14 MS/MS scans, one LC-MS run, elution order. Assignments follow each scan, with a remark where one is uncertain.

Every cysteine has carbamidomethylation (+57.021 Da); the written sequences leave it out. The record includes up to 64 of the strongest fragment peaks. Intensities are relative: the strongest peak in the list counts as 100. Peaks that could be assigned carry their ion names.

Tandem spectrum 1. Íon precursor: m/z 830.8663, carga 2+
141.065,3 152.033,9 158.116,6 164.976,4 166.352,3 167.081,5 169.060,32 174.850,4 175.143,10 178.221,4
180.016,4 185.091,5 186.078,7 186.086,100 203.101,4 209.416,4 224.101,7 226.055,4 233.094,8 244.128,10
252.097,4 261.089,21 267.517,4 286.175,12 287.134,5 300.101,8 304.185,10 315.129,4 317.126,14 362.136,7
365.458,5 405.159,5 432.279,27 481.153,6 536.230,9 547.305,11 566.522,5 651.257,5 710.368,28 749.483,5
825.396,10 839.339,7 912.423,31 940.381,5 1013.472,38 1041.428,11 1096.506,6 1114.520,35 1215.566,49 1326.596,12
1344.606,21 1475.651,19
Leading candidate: none found

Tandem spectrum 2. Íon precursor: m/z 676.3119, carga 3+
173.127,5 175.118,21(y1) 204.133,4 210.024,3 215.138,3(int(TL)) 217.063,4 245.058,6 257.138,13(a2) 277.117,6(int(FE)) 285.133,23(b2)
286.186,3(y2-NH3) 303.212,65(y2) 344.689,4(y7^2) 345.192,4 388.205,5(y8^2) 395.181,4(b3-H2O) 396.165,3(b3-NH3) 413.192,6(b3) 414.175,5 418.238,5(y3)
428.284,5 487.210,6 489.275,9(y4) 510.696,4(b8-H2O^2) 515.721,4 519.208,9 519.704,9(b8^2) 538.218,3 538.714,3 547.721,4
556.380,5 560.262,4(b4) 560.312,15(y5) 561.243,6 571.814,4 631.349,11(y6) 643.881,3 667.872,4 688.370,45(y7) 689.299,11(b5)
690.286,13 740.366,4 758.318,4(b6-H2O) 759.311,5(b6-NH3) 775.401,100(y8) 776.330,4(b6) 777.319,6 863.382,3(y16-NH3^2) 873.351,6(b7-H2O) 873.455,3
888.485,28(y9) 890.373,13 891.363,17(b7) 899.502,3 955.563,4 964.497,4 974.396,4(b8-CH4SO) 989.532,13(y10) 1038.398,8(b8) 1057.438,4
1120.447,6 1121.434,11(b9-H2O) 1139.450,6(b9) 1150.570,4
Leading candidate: HFQFESN[Deamidated]M[Oxidation]TLSGAAADKR
Chance of being right: 90%
Next best: -

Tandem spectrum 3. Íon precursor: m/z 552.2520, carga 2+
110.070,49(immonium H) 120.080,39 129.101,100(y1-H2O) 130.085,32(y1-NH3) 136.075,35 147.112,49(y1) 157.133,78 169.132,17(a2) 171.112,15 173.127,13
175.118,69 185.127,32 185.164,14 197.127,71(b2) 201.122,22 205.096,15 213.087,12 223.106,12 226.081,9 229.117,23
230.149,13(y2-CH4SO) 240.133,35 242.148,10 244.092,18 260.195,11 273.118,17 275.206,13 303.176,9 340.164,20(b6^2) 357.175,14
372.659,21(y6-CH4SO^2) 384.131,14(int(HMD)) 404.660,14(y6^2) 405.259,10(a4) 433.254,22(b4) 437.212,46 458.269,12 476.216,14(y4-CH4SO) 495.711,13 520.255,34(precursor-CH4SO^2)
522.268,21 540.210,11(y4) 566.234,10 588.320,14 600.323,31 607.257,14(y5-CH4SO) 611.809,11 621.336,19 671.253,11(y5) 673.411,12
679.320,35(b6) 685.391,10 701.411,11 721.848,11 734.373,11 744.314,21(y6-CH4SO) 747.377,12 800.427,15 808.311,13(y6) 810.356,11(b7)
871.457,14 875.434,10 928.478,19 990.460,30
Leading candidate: [Delta:H(2)C(2)]-LGVHMDMM[Oxidation]K
Chance of being right: 50%
Next best: [Delta:H(2)C(2)]-LGVHMDM[Oxidation]MK, probability 5%; something else, probability 45%

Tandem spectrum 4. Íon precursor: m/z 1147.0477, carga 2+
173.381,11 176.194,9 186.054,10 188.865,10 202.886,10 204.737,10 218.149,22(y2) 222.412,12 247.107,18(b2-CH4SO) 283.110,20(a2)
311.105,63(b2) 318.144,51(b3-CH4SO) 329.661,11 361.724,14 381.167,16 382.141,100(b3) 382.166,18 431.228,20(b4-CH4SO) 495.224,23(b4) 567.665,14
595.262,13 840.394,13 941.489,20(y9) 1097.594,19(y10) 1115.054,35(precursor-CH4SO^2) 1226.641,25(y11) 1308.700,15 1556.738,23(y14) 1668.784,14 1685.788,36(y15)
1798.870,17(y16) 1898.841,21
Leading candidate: M[Oxidation]YALLEQSN[Deamidated]ERPPSAEEIAK
Chance of being right: 85%
Next best: M[Oxidation]YALLEQ[Deamidated]SNERPPSAEEIAK, probability 5%

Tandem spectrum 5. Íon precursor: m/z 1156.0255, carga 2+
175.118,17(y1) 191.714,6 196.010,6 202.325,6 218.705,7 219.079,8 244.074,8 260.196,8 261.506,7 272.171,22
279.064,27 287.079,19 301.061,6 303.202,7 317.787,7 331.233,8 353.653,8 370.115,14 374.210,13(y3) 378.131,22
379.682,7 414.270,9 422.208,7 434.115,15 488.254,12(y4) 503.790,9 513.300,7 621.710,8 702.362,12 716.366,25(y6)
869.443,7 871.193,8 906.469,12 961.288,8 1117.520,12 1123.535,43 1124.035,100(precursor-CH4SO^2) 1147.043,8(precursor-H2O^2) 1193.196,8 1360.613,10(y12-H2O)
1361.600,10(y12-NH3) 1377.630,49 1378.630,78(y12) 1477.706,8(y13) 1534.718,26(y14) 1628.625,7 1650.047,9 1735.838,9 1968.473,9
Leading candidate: MNAM[Oxidation]ISLGVPYSAQ[Deamidated]DVENAQR
Chance of being right: 30%
Next best: M[Oxidation]N[Deamidated]AMISLGVPYSAQDVENAQR, probability 10%; M[Oxidation]NAMISLGVPYSAQ[Deamidated]DVENAQR, probability 10%; something else, probability 50%

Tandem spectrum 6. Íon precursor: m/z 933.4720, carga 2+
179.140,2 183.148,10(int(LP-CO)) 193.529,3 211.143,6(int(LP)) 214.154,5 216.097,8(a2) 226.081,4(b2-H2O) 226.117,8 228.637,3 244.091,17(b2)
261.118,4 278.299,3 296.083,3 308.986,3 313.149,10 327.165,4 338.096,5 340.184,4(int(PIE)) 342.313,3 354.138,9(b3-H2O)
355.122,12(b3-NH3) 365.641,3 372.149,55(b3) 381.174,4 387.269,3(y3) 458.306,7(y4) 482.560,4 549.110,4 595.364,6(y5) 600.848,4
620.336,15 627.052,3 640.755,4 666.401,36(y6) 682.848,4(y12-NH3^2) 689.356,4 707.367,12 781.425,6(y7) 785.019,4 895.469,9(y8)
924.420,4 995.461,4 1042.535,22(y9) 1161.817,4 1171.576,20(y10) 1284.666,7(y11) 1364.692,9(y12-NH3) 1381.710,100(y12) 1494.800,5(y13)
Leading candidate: NEQLPIEFNDAHAALR[Dimethyl]
Chance of being right: 85%
Next best: something else, probability 15%

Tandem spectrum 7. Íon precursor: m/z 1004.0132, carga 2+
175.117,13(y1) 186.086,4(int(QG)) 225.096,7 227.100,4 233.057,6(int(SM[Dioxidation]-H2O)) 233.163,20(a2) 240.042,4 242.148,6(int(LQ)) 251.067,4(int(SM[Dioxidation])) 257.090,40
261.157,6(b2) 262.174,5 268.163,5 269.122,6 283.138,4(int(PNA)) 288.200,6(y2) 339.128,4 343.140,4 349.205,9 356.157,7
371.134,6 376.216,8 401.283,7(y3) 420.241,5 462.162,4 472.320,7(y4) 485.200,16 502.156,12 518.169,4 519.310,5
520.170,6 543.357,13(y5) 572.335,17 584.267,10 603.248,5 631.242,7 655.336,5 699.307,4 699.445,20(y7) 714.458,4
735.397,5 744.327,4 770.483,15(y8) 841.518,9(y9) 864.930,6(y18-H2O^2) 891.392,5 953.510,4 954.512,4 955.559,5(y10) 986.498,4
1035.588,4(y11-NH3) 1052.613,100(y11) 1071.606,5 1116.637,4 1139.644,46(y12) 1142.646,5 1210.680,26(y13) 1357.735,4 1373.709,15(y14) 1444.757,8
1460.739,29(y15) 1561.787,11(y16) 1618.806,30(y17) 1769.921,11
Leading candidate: FLQGTSM[Dioxidation]ASPNAAGVAALIR
Chance of being right: 90%
Next best: -

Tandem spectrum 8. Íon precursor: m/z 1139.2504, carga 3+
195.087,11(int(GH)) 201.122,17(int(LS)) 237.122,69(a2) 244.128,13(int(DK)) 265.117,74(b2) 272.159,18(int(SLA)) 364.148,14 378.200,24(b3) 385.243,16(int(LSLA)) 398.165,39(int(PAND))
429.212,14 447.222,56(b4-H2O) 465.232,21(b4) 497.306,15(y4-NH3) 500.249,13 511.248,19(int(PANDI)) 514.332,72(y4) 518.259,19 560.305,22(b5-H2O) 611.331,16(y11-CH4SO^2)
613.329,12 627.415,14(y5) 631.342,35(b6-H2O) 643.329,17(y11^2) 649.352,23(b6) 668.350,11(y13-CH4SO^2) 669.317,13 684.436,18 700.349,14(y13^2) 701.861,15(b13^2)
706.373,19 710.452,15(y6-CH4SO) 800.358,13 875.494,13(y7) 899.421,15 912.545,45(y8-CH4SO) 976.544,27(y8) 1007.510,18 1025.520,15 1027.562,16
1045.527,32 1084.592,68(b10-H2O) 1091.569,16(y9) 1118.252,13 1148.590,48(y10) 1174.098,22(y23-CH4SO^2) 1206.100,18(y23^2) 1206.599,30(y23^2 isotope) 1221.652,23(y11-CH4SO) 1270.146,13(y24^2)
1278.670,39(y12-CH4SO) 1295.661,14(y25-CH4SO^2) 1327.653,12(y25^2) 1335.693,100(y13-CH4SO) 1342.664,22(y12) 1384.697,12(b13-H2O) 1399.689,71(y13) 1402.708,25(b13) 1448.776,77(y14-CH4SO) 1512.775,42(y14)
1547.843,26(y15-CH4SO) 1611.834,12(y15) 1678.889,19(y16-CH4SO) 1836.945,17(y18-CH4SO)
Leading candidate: TYLSLALDKPANDISAMVIGGHGDTTM[Oxidation]IPLTR[Dimethyl]
Chance of being right: 85%
Next best: something else, probability 15%

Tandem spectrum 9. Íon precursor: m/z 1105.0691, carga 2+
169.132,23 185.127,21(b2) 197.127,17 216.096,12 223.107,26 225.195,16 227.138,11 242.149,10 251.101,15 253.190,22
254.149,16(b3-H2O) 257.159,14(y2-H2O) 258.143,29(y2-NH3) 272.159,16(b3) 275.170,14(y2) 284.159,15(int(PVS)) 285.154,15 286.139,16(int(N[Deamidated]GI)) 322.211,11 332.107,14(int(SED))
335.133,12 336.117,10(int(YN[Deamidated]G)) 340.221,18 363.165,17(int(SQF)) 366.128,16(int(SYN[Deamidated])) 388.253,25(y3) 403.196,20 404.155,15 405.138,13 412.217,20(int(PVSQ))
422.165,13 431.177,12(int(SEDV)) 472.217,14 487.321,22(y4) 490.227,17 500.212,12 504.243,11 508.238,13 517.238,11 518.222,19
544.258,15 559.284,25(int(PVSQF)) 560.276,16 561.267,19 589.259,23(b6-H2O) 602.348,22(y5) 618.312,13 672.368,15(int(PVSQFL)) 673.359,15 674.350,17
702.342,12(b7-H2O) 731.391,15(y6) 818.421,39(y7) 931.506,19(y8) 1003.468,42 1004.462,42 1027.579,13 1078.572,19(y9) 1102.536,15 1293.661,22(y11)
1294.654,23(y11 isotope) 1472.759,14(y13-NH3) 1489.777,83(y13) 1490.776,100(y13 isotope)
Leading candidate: LASYN[Deamidated]GIPVSQFLSEDVLQK
Chance of being right: 98%
Next best: -

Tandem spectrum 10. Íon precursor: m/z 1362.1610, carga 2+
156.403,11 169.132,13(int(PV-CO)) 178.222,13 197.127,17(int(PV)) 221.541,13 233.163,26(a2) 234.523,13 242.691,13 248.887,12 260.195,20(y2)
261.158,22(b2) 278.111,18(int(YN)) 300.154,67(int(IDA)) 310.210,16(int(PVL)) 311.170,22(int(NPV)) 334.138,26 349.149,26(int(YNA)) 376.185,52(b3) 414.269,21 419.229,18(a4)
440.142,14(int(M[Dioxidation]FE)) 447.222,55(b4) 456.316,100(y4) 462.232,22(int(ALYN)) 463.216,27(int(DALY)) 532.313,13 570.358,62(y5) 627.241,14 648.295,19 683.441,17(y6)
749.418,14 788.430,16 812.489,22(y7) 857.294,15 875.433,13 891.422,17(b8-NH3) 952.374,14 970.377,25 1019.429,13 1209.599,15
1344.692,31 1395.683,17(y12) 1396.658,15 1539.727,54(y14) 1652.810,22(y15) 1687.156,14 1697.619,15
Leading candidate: FIDALYNAYIGSDASM[Dioxidation]FEINPVLK
Chance of being right: 85%
Next best: something else, probability 15%

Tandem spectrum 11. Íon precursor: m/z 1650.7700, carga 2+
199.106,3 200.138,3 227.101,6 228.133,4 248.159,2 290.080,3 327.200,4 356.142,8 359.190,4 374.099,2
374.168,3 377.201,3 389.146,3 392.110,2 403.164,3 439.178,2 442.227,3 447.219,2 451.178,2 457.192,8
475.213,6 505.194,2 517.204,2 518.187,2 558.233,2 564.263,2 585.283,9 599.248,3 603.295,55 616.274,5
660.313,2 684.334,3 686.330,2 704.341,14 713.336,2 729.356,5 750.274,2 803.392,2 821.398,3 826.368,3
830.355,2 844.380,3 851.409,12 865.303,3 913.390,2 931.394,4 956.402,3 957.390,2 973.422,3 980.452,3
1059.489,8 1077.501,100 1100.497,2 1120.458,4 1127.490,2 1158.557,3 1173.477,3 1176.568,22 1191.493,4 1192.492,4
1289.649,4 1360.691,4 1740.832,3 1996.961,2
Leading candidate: not identified

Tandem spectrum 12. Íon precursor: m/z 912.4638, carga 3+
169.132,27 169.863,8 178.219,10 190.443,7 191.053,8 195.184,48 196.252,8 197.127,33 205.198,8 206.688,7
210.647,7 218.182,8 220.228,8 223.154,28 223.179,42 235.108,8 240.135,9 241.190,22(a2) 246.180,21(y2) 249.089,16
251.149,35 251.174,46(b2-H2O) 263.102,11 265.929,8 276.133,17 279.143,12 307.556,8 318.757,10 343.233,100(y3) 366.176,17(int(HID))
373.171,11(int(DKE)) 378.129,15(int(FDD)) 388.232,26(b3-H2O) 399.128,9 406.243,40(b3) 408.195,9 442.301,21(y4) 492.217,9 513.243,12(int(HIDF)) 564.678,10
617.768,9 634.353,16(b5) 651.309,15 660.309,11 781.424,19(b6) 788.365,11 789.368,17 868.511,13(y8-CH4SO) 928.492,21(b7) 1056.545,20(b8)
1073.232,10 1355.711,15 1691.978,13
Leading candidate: [Acetyl]-ILHIDFFQLFDDKEITM[Oxidation]EVPVK
Chance of being right: 35%
Next best: something else, probability 65%

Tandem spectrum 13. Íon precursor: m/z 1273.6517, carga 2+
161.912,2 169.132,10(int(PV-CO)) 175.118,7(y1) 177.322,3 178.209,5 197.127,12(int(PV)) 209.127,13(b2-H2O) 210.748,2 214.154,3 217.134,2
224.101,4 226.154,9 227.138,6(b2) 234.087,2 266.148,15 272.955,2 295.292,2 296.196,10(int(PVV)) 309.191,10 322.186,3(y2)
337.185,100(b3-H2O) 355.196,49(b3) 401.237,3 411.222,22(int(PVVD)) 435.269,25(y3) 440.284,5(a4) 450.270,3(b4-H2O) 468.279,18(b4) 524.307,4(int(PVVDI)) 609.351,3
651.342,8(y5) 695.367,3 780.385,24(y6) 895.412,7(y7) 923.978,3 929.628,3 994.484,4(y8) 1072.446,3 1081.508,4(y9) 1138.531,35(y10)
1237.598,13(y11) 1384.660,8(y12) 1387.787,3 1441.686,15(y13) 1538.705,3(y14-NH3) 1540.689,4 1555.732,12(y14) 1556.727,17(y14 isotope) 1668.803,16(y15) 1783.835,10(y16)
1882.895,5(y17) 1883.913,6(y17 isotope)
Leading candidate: [Delta:H(2)C(2)]-ISQIPVVDINGFVGSVDETDLFR
Chance of being right: 85%
Next best: something else, probability 15%

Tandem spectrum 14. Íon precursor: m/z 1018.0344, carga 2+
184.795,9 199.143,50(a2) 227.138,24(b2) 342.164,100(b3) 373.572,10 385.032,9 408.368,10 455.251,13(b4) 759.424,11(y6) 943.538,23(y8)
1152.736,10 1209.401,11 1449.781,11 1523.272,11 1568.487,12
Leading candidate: [Delta:H(2)C(2)]-SIDIFNNYVALLQEELK
Chance of being right: 40%
Next best: something else, probability 60%

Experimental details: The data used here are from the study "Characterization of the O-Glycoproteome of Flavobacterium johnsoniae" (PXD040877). The sample analysed here came from Flavobacterium johnsoniae UW101. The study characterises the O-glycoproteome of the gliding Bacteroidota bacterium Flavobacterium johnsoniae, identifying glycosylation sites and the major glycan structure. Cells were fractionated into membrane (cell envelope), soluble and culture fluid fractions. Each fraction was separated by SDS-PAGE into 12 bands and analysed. Digestion enzyme: trypsin. Mass spectrometer: Orbitrap Fusion Lumos.